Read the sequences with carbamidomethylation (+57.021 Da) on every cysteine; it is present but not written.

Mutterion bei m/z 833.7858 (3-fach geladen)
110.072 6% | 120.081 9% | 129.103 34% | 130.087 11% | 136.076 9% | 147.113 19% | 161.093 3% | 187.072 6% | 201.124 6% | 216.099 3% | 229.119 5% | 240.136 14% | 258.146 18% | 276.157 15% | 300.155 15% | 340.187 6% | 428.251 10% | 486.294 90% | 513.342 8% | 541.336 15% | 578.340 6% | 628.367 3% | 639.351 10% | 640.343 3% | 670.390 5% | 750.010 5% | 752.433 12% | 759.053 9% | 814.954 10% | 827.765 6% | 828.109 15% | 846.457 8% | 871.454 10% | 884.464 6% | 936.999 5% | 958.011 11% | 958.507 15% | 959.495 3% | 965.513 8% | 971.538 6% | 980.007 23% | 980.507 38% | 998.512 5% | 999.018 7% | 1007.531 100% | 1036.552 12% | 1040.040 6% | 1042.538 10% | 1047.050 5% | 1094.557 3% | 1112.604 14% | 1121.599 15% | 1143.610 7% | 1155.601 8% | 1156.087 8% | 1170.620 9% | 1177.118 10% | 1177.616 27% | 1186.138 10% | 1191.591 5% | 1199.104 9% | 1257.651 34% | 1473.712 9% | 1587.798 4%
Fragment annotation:
y1	147.113
y2	276.157
y4	486.294
y10++	578.340
y15++	814.954
y18++	980.007
y19++	1036.552
y21++	1121.599
b2	258.146
b4	428.251
b5	541.336
b6	628.367
b8	871.454
b19++	1007.531
b21++	1112.604
b22++	1177.118
y1-H2O	129.103
y1-NH3	130.087
y22-NH3++	1177.616
b2-H2O	240.136
b19-NH3++	999.018
b20-H2O++	1047.050
a5	513.342
p-NH3+++	828.109
internal EG	187.072
internal IS	201.124
internal SQ	216.099
internal EGL	300.155
internal PLE	340.187
y18++ M+1	980.507
Ranked matches:
* KEGLISQDGSSLEALLRTDPLEK (confidence 99%)
Formula: C107H183N29O39
Theoretical neutral mass: 2498.3228 Da
Error: +5.1 ppm
Bond coverage: 9 of 22
Protein match: Zinc finger protein ubi-d4 (DPF2, Q92785)
Residues: 108-130
Species: Homo sapiens
Measured neutral mass: 2498.336 Da
Order not fixed by the main ion series: K1-E2, G3-L4, Q7-D8, G9-E13, A14-D19, P20-L21

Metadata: The specimen is from Homo sapiens. Proteins were proteolysed with trypsin. How were the ions fragmented? By HCD.